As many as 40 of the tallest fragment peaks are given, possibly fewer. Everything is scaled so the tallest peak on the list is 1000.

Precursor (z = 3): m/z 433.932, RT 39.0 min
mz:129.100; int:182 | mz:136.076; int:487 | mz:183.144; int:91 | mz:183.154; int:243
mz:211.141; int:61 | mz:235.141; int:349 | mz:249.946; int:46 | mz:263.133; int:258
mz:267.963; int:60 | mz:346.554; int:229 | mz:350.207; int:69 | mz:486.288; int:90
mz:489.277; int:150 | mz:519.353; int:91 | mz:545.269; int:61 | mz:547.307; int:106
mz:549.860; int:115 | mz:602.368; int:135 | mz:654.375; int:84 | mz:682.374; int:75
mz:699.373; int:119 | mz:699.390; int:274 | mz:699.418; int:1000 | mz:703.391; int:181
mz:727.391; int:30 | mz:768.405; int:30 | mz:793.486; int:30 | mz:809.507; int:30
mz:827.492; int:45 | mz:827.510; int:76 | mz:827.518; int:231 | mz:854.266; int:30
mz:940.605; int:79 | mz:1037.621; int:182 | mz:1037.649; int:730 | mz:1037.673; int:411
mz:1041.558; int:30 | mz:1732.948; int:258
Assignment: VYPIKPISNLR (very high, 99%)
Molecular formula: C61H102N16O15 | Share of listed intensity explained: 50% | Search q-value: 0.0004 | Neutral mass: 1298.774 Da | Order not shown by the fragments: V1-Y2, S8-R11
Assignments:
imm(Y) 136.076
a2 235.141
y9^3 346.554
y6^2 350.207
y4 489.277
y5 602.368
y6 699.418
b7-18 793.486
y7-18 809.507
y7 827.510
y8 940.605
y9 1037.649

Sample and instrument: The protein sample was treated with trypsin for digestion.